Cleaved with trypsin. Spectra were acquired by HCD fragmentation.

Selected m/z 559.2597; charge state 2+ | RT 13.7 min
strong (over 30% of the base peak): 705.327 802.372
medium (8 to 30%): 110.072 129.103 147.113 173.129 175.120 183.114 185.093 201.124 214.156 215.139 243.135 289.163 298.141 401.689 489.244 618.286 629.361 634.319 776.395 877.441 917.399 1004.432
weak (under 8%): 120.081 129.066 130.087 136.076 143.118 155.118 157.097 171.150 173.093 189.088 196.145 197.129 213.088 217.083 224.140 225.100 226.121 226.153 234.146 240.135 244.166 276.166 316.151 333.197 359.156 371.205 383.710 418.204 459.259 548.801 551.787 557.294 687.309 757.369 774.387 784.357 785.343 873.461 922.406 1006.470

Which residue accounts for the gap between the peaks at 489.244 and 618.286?
Between the peaks lies a gap of 129.042, matching glutamate (E), for which the residue mass is 129.043.

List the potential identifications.
LSDPSEAENR
P(correct): 0.99

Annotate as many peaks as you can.
175.120 [y1] | 289.163 [y2] | 418.204 [y3] | 489.244 [y4] | 618.286 [y5] | 802.372 [y7] | 401.689 [y7++] | 917.399 [y8] | 1004.432 [y9] | 201.124 [b2] | 316.151 [b3] | 687.309 [y6-H2O] | 784.357 [y7-H2O] | 785.343 [y7-NH3] | 183.114 [b2-H2O] | 298.141 [b3-H2O] | 173.129 [a2] | 157.097 [internal PS-CO] | 185.093 [internal PS] | 189.088 [internal SE-CO] | 213.088 [internal DP] | 217.083 [internal SE]

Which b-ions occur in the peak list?
b2 and b3.